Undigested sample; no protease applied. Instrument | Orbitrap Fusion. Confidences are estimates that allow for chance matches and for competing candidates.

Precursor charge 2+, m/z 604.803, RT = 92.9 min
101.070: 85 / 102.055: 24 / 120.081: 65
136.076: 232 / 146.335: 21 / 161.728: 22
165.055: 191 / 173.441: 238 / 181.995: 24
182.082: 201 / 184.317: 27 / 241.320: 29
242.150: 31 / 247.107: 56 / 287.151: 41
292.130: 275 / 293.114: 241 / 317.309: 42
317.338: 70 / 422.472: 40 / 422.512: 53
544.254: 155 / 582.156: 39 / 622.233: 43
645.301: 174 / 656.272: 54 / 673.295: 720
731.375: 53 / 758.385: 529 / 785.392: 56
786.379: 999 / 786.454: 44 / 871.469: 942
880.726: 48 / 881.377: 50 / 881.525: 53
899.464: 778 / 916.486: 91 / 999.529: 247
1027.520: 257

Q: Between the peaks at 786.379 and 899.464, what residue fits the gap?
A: Between the peaks lies a gap of 113.085, matching leucine or isoleucine (L/I), for which the residue mass is 113.084.

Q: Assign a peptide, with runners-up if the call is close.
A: {"[Gln->pyro-Glu]-QEFRELLQY": 0.99}

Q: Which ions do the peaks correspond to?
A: Imm-Q = 101.070; Imm-E = 102.055; Imm-F = 120.081; Imm-Y = 136.076; y1 = 182.082; int. LQ = 242.150; y2-18 = 292.130; y2-17 = 293.114; b4 = 544.254; a5 = 645.301; b5-17 = 656.272; b5 = 673.295; a6 = 758.385; b6 = 786.379; a7 = 871.469; b7 = 899.464; a8 = 999.529; b8 = 1027.520